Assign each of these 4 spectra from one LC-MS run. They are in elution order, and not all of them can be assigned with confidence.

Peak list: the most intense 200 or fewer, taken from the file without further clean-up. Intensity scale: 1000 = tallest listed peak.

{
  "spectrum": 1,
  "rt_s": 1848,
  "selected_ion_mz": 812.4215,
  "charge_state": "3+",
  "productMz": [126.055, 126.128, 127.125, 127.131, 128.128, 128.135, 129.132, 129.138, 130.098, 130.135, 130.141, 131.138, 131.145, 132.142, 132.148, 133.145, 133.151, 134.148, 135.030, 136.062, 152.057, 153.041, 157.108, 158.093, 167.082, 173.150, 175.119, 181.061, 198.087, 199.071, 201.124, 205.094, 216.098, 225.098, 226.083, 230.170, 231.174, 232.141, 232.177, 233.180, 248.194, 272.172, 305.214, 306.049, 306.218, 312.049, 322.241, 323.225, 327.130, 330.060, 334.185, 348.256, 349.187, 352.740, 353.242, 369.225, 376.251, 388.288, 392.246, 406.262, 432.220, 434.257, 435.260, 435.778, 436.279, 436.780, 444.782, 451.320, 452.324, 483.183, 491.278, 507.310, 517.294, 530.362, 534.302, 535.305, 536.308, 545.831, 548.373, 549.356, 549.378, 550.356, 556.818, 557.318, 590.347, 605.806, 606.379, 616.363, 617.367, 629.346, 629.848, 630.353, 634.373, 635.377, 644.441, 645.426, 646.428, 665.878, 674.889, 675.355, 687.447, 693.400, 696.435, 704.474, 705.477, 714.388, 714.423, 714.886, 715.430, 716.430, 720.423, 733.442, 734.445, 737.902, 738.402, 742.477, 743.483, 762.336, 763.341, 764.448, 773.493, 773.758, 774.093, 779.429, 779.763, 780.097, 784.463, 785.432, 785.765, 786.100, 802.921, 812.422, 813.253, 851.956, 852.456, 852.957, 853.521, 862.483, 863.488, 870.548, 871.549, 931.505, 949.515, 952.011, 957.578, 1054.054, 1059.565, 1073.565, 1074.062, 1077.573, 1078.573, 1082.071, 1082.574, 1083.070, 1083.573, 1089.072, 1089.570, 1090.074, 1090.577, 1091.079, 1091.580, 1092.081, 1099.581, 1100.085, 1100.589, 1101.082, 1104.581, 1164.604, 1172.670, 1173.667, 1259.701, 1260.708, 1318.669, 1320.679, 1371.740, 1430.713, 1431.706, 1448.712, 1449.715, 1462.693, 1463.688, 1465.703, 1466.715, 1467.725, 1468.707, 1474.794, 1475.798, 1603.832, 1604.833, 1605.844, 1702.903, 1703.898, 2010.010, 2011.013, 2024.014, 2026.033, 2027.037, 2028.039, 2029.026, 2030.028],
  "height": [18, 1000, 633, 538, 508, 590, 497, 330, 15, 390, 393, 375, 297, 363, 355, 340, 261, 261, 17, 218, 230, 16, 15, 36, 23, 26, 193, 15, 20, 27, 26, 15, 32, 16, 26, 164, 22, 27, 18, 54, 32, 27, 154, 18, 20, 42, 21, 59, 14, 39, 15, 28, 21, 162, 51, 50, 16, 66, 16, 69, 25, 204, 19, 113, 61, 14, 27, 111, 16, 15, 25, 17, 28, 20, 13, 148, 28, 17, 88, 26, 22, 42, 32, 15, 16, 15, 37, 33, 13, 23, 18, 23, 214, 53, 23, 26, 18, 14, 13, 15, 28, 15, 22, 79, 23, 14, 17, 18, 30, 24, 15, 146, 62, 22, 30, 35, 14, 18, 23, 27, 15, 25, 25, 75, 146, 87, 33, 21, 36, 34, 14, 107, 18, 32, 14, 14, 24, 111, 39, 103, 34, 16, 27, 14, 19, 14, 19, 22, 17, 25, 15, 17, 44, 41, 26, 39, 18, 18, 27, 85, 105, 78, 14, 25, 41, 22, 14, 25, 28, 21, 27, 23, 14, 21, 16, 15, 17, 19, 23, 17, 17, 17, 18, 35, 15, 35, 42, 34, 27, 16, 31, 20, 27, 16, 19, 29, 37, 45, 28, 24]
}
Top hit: (+304.21)-ETVVESQSSQSPS(+79.97)PK(+304.21)R at M+1
Estimated probability: 0.95
Next best: none
Matched intensity: 74%; Cleavages seen: 10 of 15; Protein: MKIAA3013 protein (Scaf11, Q6ZPE9); Residues: 874-889; Protein's organism: Mus musculus
What each peak is:
126.128 → reporter
127.125 → reporter
128.135 → reporter
127.131 → reporter
128.128 → reporter
129.132 → reporter
130.141 → reporter
130.135 → reporter
131.138 → reporter
132.142 → reporter
132.148 → reporter
133.145 → reporter
129.138 → reporter
131.145 → reporter
133.151 → reporter
134.148 → reporter
634.373 → b3
434.257 → b1
175.119 → y1
352.740 → y3²⁺
305.214 → intact tag
535.305 → b2
779.763 → parent-H3PO4³⁺+i
733.442 → b4
435.778 → y5-H3PO4²⁺
862.483 → b5
870.548 → y5-H3PO4
780.097 → parent-H3PO4³⁺+2i
704.474 → y3
779.429 → parent-H3PO4³⁺
406.262 → a1
734.445 → b4+i
436.279 → y5-H3PO4²⁺+i
635.377 → b3+i
353.242 → y3²⁺+i
1475.798 → y11-H3PO4+i
863.488 → b5+i
606.379 → a3
158.093 → y1-NH3
1467.725 → y10-H2O
1474.794 → y11-H3PO4
871.549 → y5-H3PO4+i
1603.832 → y12-H3PO4
616.363 → b3-H2O
851.956 → y13-H3PO4²⁺
216.098 → int SQ
1702.903 → y13-H3PO4
715.430 → b4-H2O
738.402 → y11-H3PO4²⁺+i
517.294 → b2-H2O
687.447 → y3-NH3
1172.670 → y8-H3PO4
536.308 → b2+i
949.515 → b6
1259.701 → y9-H3PO4
1604.833 → y12-H3PO4+i
201.124 → int TV
1164.604 → b8
1077.573 → b7
716.430 → b4-H2O+i
705.477 → y3+i
1260.708 → y9-H3PO4+i
1449.715 → b11-NH3
737.902 → y11-H3PO4²⁺
1173.667 → y8-H3PO4+i
1703.898 → y13-H3PO4+i
530.362 → int PK(+304.21)
306.218 → intact tag+i
198.087 → int SQ-H2O
1059.565 → b7-H2O
1448.712 → b11-H2O
435.260 → b1+i
957.578 → y6-H3PO4
507.310 → a2
1605.844 → y12-H3PO4+2i
931.505 → b6-H2O
1468.707 → y10-NH3
157.108 → y1-H2O
773.493 → y4-H3PO4
1078.573 → b7+i
436.780 → y5-H3PO4²⁺+2i
852.957 → y13-H3PO4²⁺+2i
852.456 → y13-H3PO4²⁺+i
952.011 → y15-H3PO4²⁺
617.367 → b3-H2O+i

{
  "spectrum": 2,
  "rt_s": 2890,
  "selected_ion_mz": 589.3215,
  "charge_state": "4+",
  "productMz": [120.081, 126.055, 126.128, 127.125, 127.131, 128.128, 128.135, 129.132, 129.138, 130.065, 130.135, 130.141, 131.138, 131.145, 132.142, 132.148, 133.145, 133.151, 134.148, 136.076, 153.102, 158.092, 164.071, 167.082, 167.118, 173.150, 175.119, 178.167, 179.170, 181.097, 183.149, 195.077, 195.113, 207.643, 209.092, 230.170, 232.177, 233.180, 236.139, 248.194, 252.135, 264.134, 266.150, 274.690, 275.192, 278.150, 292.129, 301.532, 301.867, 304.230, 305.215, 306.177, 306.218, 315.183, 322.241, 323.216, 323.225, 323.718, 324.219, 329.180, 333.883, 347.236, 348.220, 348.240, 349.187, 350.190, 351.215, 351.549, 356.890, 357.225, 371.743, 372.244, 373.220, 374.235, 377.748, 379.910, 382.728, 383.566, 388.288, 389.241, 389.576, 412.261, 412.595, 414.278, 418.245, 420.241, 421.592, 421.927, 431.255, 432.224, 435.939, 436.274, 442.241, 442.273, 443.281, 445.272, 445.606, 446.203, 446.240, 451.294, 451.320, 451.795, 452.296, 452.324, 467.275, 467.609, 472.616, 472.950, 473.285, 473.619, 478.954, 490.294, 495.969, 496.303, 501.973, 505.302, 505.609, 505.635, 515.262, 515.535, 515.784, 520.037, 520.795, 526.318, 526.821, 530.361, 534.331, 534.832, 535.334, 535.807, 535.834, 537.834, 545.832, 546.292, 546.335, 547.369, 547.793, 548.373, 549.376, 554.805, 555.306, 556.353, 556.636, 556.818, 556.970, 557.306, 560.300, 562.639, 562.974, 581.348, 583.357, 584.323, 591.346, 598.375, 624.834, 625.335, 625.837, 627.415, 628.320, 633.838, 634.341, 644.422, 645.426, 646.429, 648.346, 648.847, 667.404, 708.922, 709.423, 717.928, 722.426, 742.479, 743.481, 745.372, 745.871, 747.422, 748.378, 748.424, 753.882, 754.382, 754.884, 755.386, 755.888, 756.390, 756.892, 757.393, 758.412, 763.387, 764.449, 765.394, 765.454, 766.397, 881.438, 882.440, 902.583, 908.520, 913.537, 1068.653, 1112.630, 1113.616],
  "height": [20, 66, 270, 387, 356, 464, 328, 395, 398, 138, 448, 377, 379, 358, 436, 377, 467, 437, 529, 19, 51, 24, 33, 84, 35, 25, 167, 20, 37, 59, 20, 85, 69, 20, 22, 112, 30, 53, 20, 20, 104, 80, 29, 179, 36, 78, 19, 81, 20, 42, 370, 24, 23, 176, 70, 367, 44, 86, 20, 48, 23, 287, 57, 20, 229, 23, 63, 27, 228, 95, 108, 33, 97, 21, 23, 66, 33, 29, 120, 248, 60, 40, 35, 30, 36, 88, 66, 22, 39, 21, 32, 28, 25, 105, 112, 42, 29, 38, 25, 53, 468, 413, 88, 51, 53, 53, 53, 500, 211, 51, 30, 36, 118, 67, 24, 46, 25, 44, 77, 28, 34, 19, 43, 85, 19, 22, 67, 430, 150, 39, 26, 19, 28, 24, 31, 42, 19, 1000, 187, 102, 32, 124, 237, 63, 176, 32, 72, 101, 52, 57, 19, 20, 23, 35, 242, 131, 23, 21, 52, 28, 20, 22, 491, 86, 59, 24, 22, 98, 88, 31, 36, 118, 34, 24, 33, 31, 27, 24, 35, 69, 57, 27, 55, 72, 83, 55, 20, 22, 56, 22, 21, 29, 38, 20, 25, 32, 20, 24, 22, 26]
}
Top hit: unassigned

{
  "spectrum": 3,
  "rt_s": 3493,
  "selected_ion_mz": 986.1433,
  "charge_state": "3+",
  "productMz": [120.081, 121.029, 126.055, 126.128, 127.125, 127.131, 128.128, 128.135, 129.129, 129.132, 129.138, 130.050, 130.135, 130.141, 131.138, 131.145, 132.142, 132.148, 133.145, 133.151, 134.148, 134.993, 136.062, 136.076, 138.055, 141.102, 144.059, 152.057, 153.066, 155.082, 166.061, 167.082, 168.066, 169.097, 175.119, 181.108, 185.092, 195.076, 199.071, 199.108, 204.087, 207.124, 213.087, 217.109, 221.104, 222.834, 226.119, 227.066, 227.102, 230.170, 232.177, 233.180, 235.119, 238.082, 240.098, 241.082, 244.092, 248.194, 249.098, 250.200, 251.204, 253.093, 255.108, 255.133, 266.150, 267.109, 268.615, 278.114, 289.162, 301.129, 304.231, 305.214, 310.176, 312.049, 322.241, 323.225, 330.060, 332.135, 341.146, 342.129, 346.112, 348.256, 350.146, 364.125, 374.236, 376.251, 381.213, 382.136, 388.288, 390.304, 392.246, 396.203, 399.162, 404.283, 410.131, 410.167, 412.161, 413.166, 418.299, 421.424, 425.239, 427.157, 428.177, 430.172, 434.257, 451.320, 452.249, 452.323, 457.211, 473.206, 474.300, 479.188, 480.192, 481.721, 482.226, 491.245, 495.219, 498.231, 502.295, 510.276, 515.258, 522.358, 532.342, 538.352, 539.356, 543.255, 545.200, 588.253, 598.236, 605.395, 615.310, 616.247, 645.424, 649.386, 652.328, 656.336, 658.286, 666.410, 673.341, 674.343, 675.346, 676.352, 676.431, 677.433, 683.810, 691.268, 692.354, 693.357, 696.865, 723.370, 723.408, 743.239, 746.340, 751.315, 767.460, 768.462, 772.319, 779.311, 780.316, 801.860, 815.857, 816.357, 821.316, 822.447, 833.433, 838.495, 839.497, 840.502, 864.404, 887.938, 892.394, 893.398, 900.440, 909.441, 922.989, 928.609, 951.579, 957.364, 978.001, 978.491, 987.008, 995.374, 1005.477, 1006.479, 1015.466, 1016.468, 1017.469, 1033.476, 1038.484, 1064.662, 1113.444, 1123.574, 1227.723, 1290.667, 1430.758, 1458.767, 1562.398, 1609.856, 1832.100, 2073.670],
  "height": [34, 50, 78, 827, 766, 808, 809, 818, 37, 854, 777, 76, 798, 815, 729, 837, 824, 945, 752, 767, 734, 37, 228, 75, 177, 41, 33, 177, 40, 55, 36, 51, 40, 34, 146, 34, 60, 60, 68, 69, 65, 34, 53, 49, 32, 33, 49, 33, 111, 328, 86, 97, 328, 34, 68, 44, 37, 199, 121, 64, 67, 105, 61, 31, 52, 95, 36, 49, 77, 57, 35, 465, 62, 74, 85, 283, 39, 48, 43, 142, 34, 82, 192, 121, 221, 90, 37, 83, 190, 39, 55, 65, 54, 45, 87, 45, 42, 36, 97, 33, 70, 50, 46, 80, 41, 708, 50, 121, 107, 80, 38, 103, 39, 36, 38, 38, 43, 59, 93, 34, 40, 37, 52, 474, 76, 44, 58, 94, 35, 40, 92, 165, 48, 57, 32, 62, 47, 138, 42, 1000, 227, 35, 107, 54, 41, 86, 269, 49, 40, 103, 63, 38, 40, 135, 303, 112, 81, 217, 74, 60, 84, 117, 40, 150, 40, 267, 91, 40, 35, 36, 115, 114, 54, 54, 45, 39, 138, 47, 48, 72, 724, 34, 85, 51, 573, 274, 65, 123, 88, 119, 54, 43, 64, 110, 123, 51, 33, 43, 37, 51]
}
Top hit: (+304.21)-S(+79.97)QGDPEDPHDEHYLLATQSK(+304.21) at M+1
Estimated probability: 0.99
Next best: none
Matched intensity: 65%; Cleavages seen: 10 of 19; Protein: Actin-related protein 8 (Actr8, Q8R2S9); Residues: 412-431; Protein's organism: Mus musculus
What each peak is:
674.343 → b4-H3PO4
132.148 → reporter
129.132 → reporter
131.145 → reporter
126.128 → reporter
132.142 → reporter
128.135 → reporter
130.141 → reporter
128.128 → reporter
127.131 → reporter
130.135 → reporter
129.138 → reporter
133.151 → reporter
127.125 → reporter
133.145 → reporter
134.148 → reporter
131.138 → reporter
451.320 → y1
1015.466 → b7-H3PO4
538.352 → y2
305.214 → intact tag
767.460 → y4
1016.468 → b7-H3PO4+i
838.495 → y5
675.346 → b4-H3PO4+i
779.311 → int PHDEHY
350.146 → int DPH
616.247 → int PHDEH
342.129 → int DPE
951.579 → y6
666.410 → y3
452.323 → y1+i
364.125 → int HDE-H2O
1064.662 → y7
816.357 → b12-H3PO4²⁺+i
768.462 → y4+i
479.188 → int EDPH
502.295 → b2-H3PO4
839.497 → y5+i
691.268 → int PEDPHD
815.857 → b12-H3PO4²⁺
382.136 → int HDE
772.319 → b4
430.172 → int EHY
539.356 → y2+i
136.076 → imm. Y
780.316 → int PHDEHY+i
1017.469 → b7-H3PO4+2i
1227.723 → y8
545.200 → int DEHY
649.386 → y3-NH3
900.440 → b6-H3PO4
1113.444 → b7
543.255 → int EHYL
412.161 → int EHY-H2O
840.502 → y5+2i
480.192 → int EDPH+i
129.129 → reporter
676.352 → b4-H3PO4+2i

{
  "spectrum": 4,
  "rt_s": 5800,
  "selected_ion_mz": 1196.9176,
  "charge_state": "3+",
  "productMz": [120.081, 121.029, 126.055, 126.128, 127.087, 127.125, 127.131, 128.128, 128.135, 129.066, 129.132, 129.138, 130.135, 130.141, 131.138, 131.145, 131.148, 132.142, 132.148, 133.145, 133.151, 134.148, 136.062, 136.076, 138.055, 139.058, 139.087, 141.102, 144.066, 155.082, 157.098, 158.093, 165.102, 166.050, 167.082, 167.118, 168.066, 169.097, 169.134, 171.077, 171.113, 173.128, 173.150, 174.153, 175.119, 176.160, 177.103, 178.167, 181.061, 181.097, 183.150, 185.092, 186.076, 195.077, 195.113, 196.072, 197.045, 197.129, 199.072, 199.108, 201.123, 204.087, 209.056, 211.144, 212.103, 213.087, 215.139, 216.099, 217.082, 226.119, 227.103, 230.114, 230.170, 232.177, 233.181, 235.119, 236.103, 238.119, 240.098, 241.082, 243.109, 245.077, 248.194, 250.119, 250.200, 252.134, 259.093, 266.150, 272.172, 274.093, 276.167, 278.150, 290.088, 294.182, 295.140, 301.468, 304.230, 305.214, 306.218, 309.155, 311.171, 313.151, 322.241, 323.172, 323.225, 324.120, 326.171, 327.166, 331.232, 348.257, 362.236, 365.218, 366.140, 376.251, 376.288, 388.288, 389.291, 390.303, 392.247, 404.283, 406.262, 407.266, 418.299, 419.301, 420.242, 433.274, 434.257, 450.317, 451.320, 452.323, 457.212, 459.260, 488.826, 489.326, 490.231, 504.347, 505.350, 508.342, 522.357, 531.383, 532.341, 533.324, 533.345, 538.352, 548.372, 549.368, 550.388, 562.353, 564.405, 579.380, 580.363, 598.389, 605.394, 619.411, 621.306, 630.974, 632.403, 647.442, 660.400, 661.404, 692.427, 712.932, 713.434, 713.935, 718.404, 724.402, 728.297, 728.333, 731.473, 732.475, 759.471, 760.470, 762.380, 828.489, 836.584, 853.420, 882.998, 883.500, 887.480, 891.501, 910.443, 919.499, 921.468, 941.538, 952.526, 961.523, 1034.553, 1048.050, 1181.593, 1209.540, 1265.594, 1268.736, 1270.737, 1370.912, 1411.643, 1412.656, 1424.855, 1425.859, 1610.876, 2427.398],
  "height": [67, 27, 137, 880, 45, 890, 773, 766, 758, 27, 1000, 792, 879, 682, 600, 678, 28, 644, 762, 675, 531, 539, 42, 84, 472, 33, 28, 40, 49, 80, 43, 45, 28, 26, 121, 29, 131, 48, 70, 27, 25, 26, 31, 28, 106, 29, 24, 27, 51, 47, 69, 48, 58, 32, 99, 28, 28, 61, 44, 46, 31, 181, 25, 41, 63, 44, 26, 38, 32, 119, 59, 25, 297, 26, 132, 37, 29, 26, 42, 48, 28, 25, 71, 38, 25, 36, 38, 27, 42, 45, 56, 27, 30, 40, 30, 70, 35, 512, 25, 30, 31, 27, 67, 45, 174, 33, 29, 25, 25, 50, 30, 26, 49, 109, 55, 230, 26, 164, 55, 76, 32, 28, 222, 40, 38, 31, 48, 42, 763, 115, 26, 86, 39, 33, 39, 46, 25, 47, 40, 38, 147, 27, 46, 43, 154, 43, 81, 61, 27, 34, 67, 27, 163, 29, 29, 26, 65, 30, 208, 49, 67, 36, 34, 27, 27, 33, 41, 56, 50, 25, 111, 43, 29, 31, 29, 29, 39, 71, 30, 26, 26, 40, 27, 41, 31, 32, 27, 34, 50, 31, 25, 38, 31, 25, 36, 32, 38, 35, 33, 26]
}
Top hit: (+304.21)-LNQVC(+57.02)FDDDGTSS(+79.97)PQDRLTLSQFQK(+304.21) at M+1
Estimated probability: 0.65
Next best: (+304.21)-LNQVC(+57.02)FDDDGTS(+79.97)SPQDRLTLSQFQK(+304.21) at M+1 (0.20); (+304.21)-LNQVC(+57.02)FDDDGT(+79.97)SSPQDRLTLSQFQK(+304.21) at M+1 (0.10)
Protein: Nuclear pore complex protein Nup93 (Nup93, Q8BJ71); Residues: 418-442; Protein's organism: Mus musculus
What each peak is (best match):
129.132 → reporter
127.125 → reporter
126.128 → reporter
130.135 → reporter
129.138 → reporter
127.131 → reporter
128.128 → reporter
451.320 → y1
132.148 → reporter
128.135 → reporter
130.141 → reporter
131.145 → reporter
133.145 → reporter
132.142 → reporter
131.138 → reporter
134.148 → reporter
133.151 → reporter
305.214 → intact tag
418.299 → b1
660.400 → b3
390.303 → a1
532.341 → b2
452.323 → y1+i
759.471 → b4
883.500 → y12²⁺+i
120.081 → imm. F
632.403 → a3
562.353 → y2-NH3
731.473 → a4
1181.593 → b7
661.404 → b3+i
504.347 → a2
533.345 → b2+i
760.470 → b4+i
941.538 → y5
419.301 → b1+i
919.499 → b5
882.998 → y12²⁺
1424.855 → y9
712.932 → y9²⁺
1411.643 → b9
1425.859 → y9+i
713.434 → y9²⁺+i
579.380 → y2
1412.656 → b9+i
131.148 → reporter
713.935 → y9²⁺+2i
891.501 → a5
306.218 → intact tag+i
732.475 → a4+i
505.350 → a2+i

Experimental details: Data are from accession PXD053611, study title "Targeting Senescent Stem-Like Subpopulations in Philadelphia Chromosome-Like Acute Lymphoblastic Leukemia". Organism(s): Mus musculus. Conditions of this sample: run type: fraction series; material: leukemia cells from xenograft; health: CRLF2-rearranged Ph-like B-cell acute lymphoblastic leukemia; treatment: ruxolitinib in vivo; extract: TiO2 phosphopeptide enrichment; mixed channels: ruxolitinib 0, 3, 7, 28, 56 days in two xenograft models; fraction: 14. The peptides result from digestion with trypsin. Spectra were recorded on Q Exactive HF using HCD fragmentation.